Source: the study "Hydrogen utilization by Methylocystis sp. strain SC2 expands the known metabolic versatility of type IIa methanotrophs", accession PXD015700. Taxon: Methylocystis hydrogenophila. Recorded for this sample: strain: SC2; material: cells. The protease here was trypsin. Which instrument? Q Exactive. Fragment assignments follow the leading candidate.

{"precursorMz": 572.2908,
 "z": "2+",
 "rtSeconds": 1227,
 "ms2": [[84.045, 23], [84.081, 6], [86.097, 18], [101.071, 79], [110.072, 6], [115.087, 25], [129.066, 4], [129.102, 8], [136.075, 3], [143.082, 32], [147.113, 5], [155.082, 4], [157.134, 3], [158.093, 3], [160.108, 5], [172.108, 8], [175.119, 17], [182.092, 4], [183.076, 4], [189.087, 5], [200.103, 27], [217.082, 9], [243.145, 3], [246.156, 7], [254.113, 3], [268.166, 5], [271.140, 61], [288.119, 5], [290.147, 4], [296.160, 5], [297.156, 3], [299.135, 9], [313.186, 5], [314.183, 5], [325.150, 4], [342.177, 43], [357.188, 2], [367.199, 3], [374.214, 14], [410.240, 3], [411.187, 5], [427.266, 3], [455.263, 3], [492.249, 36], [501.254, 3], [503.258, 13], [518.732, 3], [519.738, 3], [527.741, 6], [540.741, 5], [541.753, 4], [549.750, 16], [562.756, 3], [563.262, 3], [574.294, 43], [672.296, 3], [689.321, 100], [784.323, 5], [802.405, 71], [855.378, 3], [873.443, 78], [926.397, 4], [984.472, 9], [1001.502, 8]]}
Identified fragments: 175.12 is y1 +R | 246.16 is y2 +A | 374.21 is y3 +Q | 503.26 is y4 +E | 574.29 is y5 +A | 689.32 is y6 +D | 802.41 is y7 +I | 873.44 is y8 +A | 1001.50 is y9 +Q | 501.25 is y9²⁺ | 143.08 is b2 +AA | 271.14 is b3 +Q | 342.18 is b4 +A | 455.26 is b5 +I | 158.09 is y1-NH3 | 357.19 is y3-NH3 | 672.30 is y6-NH3 | 984.47 is y9-NH3 | 492.25 is y9-H2O²⁺ | 254.11 is b3-NH3 | 325.15 is b4-NH3 | 115.09 is a2 | 243.15 is a3 | 314.18 is a4 | 427.27 is a5 | 172.11 is internal AQ-CO | 200.10 is internal AQ | 313.19 is internal QAI | 84.05 is immonium E-H2O | 86.10 is immonium L/I | 101.07 is immonium Q
Best hit: AAQAIDAEQAR - 99%
PTMs: none
Molecular formula: C46H78N16O18
Theoretical neutral mass: 1142.5680 Da
Intensity explained: 82%
Bond coverage: 9 of 10
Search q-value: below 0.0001
Source protein: Signal recognition particle protein (ffh, A0ABX6EHS4)
Precursor neutral mass: 1142.567 Da
Stretches of unproven order: none